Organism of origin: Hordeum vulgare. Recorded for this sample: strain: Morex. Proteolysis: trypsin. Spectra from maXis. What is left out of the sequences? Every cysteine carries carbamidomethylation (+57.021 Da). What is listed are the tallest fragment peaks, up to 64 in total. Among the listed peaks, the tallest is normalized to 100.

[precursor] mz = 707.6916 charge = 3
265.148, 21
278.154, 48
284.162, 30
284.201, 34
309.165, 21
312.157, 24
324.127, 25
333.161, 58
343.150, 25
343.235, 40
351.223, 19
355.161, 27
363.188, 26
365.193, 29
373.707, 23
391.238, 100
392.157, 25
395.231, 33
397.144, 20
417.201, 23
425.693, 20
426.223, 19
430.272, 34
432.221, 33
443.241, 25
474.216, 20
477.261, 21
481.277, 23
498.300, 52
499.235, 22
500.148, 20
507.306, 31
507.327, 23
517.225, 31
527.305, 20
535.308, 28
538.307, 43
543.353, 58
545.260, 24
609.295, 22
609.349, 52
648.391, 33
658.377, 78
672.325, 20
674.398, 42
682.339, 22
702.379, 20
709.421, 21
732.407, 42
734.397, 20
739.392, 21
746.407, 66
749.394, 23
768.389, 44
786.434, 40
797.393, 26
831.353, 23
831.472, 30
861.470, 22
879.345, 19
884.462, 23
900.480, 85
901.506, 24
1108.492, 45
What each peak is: {"391.238": "y3", "900.480": "b8", "658.377": "b6", "746.407": "y6", "543.353": "b5", "609.349": "y5", "278.154": "y2", "1108.492": "y9", "538.307": "y4", "343.235": "b3", "786.434": "b7", "430.272": "b4", "365.193": "y6-NH3^2", "373.707": "y6^2", "417.201": "TSID internal"}
Sequence: KLTSIDQNISCDHAFLMK
Probability: 99%
PTMs: only the fixed ones | Precursor mass error: +6.4 ppm | Bond coverage: 12 of 17 | Protein: COP9 signalosome complex subunit 3 (LOC123407094, F2E7Q5) | Location: 387-404